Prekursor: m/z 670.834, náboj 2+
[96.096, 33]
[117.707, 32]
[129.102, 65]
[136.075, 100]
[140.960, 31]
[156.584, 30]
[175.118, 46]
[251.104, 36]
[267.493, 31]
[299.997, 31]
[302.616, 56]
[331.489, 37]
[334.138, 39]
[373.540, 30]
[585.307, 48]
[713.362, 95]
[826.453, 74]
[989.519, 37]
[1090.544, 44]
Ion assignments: 175.118 [y1], 585.307 [y5], 713.362 [y6], 826.453 [y7], 989.519 [y8], 1090.544 [y9], 251.104 [b2], 334.138 [b3-H2O], 136.075 [Imm-Y]
Match: YSTYIQTHATR - secure
Molecular formula: C59H89N17O19
Explained intensity: 58%
Bonds covered: 6 of 10
Order not fixed by the main ion series: Y1-S2, T7-T10

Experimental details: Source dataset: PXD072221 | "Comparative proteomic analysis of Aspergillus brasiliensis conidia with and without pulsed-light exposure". Taxon: Aspergillus brasiliensis CBS 101740. The proteins underwent trypsin digestion. Instrument: Q Exactive HF.